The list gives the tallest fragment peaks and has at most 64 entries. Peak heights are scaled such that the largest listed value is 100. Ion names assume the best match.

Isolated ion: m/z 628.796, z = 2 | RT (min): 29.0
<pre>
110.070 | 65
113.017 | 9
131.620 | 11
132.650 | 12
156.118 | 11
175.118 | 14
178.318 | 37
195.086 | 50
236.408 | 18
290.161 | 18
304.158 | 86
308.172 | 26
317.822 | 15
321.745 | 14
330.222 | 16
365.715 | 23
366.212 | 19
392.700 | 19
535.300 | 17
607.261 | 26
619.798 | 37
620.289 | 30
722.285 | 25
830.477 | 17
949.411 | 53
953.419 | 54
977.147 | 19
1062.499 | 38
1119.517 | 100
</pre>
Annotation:
imm(H)	110.070
y1	175.118
b2	195.086
b3-H2O	290.161
y2	304.158
b3	308.172
b5	535.300
y5	607.261
prec-NH3^2	620.289
y6	722.285
y8	949.411
b9	953.419
y9	1062.499
y10	1119.517
Putative IDs:
1. HGLNLDTSDER 0.99
Modified residues: none | Formula: C50H81N17O21 | Precursor neutral mass: 1255.577 Da | Stretches of unproven order: N4-L5, T7-D9

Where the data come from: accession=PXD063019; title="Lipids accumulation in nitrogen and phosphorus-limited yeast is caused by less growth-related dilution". Organisms in this study: Yarrowia lipolytica and Rhodotorula toruloides. The sample: strain: IFO0880; material: cells; method: label-free data-dependent acquisition, Orbitrap Fusion Lumos. enzyme=trypsin. Fragmentation: HCD.